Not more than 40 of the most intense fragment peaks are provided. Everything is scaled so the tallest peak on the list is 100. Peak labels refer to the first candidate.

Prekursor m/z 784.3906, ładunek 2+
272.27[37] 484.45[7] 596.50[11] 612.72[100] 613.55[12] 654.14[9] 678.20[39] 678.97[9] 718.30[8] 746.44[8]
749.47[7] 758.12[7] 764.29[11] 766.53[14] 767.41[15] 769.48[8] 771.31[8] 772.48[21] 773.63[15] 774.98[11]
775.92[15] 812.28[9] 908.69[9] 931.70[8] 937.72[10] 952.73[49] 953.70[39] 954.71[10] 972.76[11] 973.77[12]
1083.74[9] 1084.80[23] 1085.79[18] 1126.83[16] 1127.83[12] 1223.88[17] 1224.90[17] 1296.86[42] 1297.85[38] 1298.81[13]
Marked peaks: {"272.27": "y2 +PR", "484.45": "y4 +PD", "972.76": "y8", "1126.83": "y10 +PG", "1223.88": "y11 +P", "612.72": "y11^2", "678.20": "y12^2 +M", "596.50": "b6", "937.72": "b9 +PPF", "1084.80": "b10 +F", "1296.86": "b12 +PD", "1085.79": "b10 isotope", "1127.83": "y10 isotope", "1297.85": "b12 isotope"}
Candidate peptides:
1. VNMPPGPPFFPDPR (confidence 99%)
Molecular formula: C74H106N18O18S
Precursor error: +0.8 ppm
Matched intensity: 52%
Source protein: etheroleic acid synthase (CYP74J1, D8T6U4)
Residues: 100-113
Organism: Selaginella moellendorffii
Stretches of unproven order: V1-N2, P5-G6, P7-F9, P11-D12, P13-R14

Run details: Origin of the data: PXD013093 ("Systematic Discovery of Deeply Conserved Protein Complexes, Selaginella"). Biological source: Selaginella moellendorffii. Cleaved with trypsin. The instrument was Orbitrap Fusion Lumos. The fragment scans are low resolution (about ±0.5 m/z).